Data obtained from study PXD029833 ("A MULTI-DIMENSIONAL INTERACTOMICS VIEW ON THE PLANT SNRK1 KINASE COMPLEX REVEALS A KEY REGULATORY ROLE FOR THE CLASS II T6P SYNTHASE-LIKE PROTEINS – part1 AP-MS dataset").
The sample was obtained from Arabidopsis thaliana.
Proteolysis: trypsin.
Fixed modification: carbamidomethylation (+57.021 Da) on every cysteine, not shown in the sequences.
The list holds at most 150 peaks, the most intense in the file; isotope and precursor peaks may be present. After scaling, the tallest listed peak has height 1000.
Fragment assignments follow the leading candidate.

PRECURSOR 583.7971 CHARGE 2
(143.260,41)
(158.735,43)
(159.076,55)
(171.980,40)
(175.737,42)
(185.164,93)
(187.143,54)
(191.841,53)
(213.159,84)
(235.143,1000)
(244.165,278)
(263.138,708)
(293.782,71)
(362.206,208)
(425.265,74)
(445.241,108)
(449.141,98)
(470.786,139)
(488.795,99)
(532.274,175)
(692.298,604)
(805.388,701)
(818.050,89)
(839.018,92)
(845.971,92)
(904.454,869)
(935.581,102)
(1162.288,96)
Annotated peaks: 185.16 int. VI-CO | 213.16 int. VI | 235.14 a2 | 244.17 y2 | 263.14 b2 | 362.21 b3 | 445.24 y4 | 449.14 int. CSSN | 532.27 y5 | 692.30 y6 | 805.39 y7 | 904.45 y8
Proposed sequence: VYVICSSNPK 0.99
Modified residues: only the fixed ones; Calculated monoisotopic mass: 1165.5801 Da; Matched intensity: 81%; Bonds covered: 6 of 9; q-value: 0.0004; Source protein: Ribosomal protein (At5g20180, A0A384LN24); Protein's organism: Arabidopsis thaliana